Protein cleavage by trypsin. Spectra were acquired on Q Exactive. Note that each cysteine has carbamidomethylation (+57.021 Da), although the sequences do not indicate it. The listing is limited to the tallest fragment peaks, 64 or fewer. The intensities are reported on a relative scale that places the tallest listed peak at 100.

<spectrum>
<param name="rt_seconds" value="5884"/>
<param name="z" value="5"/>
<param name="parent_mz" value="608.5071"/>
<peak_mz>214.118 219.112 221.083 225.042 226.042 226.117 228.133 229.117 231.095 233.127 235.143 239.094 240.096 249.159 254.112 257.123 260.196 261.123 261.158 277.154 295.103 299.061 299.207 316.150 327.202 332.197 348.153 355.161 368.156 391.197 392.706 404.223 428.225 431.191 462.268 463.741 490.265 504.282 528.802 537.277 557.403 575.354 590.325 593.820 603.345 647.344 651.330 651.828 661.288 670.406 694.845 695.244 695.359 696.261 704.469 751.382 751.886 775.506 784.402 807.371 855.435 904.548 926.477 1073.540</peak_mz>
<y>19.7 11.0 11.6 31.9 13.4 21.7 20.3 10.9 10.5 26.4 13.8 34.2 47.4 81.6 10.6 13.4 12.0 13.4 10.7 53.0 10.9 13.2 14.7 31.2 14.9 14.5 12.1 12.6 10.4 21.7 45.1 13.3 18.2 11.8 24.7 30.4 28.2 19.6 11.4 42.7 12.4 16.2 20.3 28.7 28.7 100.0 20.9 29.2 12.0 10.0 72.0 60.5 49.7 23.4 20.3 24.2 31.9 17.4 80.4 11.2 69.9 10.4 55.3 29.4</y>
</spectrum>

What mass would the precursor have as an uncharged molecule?
It comes to 3037.499 Da, via (m/z − 1.00728) × 5.

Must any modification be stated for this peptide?
Nope.

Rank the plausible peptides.
IYVGGLPYSTTEQQLSDLFAAHGSVASAR
Reliability: near certain

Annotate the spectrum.
404.22: y(4)
590.33: y(6)
647.34: y(7)
784.40: y(8)
392.71: y(8)++
855.44: y(9)
428.23: y(9)++
926.48: y(10)
463.74: y(10)++
1073.54: y(11)
537.28: y(11)++
593.82: y(12)++
651.33: y(13)++
694.85: y(14)++
751.38: y(15)++
277.15: b(2)
490.27: b(5)
603.35: b(6)
249.16: a(2)
462.27: a(5)
575.35: a(6)
214.12: internal VGG
219.11: internal FA
228.13: internal GGL
229.12: internal DL
231.10: internal TE
233.13: internal PY-CO
257.12: internal QQ
261.12: internal PY
261.16: internal LF
316.15: internal LSD
327.20: internal VGGL
332.20: internal LFA
348.15: internal PYS
651.83: y(13)++ 13C
751.89: y(15)++ 13C

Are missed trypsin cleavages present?
Count: 0.

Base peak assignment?
For m/z 647.344, the assignment is y(7): the last 7 residues (GSVASAR), charge 1+.